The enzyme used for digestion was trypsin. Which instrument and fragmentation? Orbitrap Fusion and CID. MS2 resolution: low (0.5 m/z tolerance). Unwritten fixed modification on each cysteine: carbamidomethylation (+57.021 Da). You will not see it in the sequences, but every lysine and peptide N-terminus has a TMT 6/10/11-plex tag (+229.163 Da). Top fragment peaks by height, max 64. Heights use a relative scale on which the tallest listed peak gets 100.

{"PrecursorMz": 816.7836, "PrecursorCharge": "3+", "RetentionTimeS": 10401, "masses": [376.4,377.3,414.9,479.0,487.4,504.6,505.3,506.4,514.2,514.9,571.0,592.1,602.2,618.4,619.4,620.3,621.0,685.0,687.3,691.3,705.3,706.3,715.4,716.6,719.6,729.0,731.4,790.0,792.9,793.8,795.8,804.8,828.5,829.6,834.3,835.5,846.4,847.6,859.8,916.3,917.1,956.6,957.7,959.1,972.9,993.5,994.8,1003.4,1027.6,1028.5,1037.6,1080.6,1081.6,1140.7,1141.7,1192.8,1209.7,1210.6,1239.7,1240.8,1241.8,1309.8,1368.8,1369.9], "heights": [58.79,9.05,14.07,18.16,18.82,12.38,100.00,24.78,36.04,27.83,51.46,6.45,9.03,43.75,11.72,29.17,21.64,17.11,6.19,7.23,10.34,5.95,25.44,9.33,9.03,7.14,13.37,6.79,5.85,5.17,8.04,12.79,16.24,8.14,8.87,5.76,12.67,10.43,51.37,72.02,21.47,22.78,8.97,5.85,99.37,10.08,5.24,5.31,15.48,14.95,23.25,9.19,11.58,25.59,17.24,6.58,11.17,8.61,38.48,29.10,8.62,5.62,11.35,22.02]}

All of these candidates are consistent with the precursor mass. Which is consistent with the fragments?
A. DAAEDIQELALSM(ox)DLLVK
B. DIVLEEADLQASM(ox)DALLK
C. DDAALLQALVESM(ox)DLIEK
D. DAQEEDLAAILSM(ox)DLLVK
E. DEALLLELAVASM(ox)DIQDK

Option C: DDAALLQALVESM(ox)DLIEK.

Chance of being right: 0.99
Explained peaks:
376.4 → y1
377.3 → y1 isotope
487.4 → y2-H2O
505.3 → y2
506.4 → y2 isotope
571.0 → b9^2
602.2 → b4
618.4 → y3
619.4 → y3 isotope
620.3 → b10^2
685.0 → b11^2
715.4 → b5
719.6 → b12-H2O^2
731.4 → y4
792.9 → b13-H2O^2
828.5 → b6
829.6 → b6 isotope
846.4 → y5
859.8 → b14^2
916.3 → b15^2
956.6 → b7
957.7 → b7 isotope
972.9 → b16^2
993.5 → y6
1027.6 → b8
1080.6 → y7
1140.7 → b9
1141.7 → b9 isotope
1192.8 → y8-NH3
1209.7 → y8
1210.6 → y8 isotope
1239.7 → b10
1240.8 → b10 isotope
1368.8 → b11